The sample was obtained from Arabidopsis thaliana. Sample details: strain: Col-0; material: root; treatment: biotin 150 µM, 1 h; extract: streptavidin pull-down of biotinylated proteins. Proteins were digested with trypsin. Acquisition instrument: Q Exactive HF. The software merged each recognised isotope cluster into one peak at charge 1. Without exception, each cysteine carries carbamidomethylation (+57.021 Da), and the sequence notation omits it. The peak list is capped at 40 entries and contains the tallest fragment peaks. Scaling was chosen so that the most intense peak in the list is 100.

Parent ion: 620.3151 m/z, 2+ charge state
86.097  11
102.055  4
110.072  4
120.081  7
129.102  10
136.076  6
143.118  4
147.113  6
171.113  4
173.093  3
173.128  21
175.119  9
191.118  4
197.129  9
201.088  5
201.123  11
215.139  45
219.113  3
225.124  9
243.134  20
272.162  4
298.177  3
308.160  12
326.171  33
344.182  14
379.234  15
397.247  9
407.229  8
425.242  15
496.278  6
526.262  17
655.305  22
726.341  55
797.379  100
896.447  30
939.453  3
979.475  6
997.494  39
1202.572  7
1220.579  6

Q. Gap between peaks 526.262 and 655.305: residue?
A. Subtraction gives 129.043, which matches the residue mass of glutamate (E) (129.043).

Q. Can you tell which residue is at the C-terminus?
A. Arginine, written R.

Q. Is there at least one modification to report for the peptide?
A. No.

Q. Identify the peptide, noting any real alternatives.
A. ELTVAAETSYR
Posterior probability: 0.99

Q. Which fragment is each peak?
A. 175.119 y1, 526.262 y4, 655.305 y5, 726.341 y6, 797.379 y7, 896.447 y8, 997.494 y9, 243.134 b2, 344.182 b3, 979.475 y9-H2O, 225.124 b2-H2O, 326.171 b3-H2O, 425.242 b4-H2O, 496.278 b5-H2O, 102.055 a1, 215.139 a2, 143.118 internal-VA-CO, 171.113 internal-VA, 173.093 internal-AE-CO, 173.128 internal-TV-CO, 201.088 internal-AE, 201.123 internal-TV, 272.162 internal-TVA, 86.097 imm L/I, 136.076 imm Y

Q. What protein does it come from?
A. Protein OBERON 3 (OBE3, Q94B71), residues 589 to 599.